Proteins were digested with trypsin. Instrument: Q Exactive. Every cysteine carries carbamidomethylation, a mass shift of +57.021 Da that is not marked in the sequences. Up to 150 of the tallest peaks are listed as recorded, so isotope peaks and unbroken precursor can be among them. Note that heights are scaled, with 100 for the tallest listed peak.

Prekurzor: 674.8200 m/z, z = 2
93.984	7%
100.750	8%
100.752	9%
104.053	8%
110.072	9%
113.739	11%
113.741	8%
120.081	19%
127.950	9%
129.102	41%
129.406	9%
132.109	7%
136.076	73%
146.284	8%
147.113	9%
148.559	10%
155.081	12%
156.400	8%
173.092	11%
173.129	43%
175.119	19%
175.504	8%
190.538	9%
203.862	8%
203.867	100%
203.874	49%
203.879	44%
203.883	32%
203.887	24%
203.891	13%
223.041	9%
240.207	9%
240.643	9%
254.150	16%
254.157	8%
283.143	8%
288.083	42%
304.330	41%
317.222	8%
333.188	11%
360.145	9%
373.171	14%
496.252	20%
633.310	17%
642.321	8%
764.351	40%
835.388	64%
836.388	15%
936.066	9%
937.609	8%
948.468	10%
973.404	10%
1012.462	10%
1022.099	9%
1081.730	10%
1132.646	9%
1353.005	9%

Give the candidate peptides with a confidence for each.
#1 DGDLLAMHYTGR (very strong, 99%)

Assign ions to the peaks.
Imm-M at 104.053; Imm-H at 110.072; Imm-Y at 136.076; y1 at 175.119; b3 at 288.083; y3 at 333.188; y4 at 496.252; y5 at 633.310; y6 at 764.351; y7 at 835.388; y7+i at 836.388; y8 at 948.468